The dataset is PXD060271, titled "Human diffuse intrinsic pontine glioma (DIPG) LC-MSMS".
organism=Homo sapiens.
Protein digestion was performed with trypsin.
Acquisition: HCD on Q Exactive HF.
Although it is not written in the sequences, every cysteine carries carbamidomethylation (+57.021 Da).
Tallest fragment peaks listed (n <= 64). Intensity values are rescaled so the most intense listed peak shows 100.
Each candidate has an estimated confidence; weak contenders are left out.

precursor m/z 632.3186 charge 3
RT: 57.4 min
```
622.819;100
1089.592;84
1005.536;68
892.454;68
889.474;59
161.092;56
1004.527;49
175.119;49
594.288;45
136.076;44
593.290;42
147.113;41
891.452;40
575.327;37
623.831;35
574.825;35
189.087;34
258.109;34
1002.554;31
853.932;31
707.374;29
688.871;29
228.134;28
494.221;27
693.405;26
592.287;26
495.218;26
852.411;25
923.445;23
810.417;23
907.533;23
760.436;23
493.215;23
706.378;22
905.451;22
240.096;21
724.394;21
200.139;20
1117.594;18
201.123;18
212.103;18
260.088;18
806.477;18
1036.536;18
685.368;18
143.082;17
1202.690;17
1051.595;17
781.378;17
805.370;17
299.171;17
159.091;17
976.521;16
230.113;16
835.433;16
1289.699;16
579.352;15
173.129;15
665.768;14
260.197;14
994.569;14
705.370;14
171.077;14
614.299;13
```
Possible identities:
- TSSGDASSLSIEETNKLR: 99%
PTMs: none
Matched intensity: 31%
Protein: U4/U6.U5 tri-snRNP-associated protein 1 (SART1, O43290)
Protein positions: 110-127
Protein's organism: Homo sapiens
Neutral mass: 1893.934 Da
What each peak is: 1089.592 -> y9, 889.474 -> y7, 161.092 -> a2, 175.119 -> y1, 189.087 -> b2, 258.109 -> b3-H2O, 1002.554 -> y8, 853.932 -> y16++, 688.871 -> y12++, 852.411 -> b17-NH3++, 810.417 -> y15++, 760.436 -> y6, 724.394 -> y13++, 200.139 -> y3-NH3++, 260.088 -> internal SGD, 1289.699 -> y11, 171.077 -> b2-H2O